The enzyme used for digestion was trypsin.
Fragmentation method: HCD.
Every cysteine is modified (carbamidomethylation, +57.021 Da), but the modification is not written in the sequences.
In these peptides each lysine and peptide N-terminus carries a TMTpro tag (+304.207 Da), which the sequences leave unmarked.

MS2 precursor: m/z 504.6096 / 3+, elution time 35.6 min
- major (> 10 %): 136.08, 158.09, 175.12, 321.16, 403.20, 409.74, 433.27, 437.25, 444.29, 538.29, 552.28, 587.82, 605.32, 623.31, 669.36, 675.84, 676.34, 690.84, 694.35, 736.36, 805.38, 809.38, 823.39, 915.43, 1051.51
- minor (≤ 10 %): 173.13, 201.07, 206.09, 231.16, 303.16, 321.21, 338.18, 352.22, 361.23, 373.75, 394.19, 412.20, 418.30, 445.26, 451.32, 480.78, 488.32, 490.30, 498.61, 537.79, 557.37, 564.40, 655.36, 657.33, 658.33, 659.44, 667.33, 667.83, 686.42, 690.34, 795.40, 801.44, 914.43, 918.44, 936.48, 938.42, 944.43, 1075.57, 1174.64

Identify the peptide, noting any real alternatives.
RLEDAADVYR (confident, 99%)

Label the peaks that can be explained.
y1 at 175.12, y2 at 338.18, y3 at 437.25, y4 at 552.28, y5 at 623.31, y6 at 694.35, y7 at 809.38, y8 at 938.42, y9 at 1051.51, b1 2+ at 231.16, b3 2+ at 352.22, b4 2+ at 409.74, b5 2+ at 445.26, b6 2+ at 480.78, b7 at 1075.57, b7 2+ at 538.29, b8 at 1174.64, b8 2+ at 587.82, b9 2+ at 669.36, y1-NH3 at 158.09, y2-NH3 at 321.16, y6-H2O at 676.34, b2-NH3 at 557.37, b3-NH3 at 686.42, b4-NH3 at 801.44, p-H2O 3+ at 498.61, imm(Y) at 136.08

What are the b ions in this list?
b1, b3, b4, b5, b6, b7, b8 and b9.

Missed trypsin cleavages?
It contains 1, located after R1.

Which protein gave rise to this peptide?
N-alpha-acetyltransferase 15, NatA auxiliary subunit (Naa15, Q80UM3), residues 239 to 248.

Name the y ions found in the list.
y1, y2, y3, y4, y5, y6, y7, y8 and y9.